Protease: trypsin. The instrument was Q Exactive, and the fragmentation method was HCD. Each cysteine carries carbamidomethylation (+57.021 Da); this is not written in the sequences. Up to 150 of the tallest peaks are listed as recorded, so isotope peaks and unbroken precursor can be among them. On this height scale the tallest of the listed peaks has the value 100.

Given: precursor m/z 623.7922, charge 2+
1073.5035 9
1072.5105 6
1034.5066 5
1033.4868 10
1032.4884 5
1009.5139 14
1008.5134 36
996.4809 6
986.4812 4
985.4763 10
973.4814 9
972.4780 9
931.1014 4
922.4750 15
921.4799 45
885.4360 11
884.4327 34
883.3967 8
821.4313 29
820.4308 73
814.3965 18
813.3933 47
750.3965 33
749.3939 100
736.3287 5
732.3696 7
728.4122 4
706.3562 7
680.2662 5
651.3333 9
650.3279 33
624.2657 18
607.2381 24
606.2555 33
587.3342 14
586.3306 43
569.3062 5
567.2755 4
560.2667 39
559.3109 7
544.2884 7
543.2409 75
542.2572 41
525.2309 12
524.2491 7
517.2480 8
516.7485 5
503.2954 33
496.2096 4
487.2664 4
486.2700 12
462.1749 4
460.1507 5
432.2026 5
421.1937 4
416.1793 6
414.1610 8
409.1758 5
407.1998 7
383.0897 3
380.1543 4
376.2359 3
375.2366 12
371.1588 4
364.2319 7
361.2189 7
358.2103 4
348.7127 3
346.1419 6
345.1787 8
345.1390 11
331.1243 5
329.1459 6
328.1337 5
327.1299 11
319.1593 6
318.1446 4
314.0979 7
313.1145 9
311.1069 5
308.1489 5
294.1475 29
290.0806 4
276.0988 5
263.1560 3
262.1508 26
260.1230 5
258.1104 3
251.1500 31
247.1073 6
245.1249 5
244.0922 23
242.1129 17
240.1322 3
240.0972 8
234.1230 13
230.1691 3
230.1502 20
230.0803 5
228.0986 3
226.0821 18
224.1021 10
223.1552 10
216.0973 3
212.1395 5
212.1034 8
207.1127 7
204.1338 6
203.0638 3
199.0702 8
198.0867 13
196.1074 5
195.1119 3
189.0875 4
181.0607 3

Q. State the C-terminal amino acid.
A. R (arginine).

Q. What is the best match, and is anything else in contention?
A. SSSTAYM(+15.99)QLSR
Assignment confidence: 0.99

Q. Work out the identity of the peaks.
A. 242.11 -> STA-H2O internal; 244.09 -> b3-H2O; 245.12 -> y2-NH3; 260.12 -> STA internal; 262.15 -> y2; 263.16 -> y2 13C; 345.14 -> b4-H2O; 358.21 -> y3-NH3; 375.24 -> y3; 407.20 -> y6^2; 416.18 -> b5-H2O; 486.27 -> y4-NH3; 503.30 -> y4; 586.33 -> y5-CH4SO; 587.33 -> y5-CH4SO 13C; 650.33 -> y5; 651.33 -> y5 13C; 749.39 -> y6-CH4SO; 750.40 -> y6-CH4SO 13C; 813.39 -> y6; 814.40 -> y6 13C; 820.43 -> y7-CH4SO; 821.43 -> y7-CH4SO 13C; 884.43 -> y7; 885.44 -> y7 13C; 921.48 -> y8-CH4SO; 922.48 -> y8-CH4SO 13C; 985.48 -> y8; 986.48 -> y8 13C; 1008.51 -> y9-CH4SO; 1009.51 -> y9-CH4SO 13C; 1072.51 -> y9

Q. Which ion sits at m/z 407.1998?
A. The signal at m/z 407.1998 corresponds to y6^2, namely the last 6 residues (YMQLSR), charge 2+.

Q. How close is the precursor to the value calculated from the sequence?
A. The deviation from the calculated m/z of 623.7903 is +3.1 ppm.

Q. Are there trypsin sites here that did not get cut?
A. It has none.

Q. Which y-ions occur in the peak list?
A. y2, y3, y4, y5, y6, y7, y8 and y9.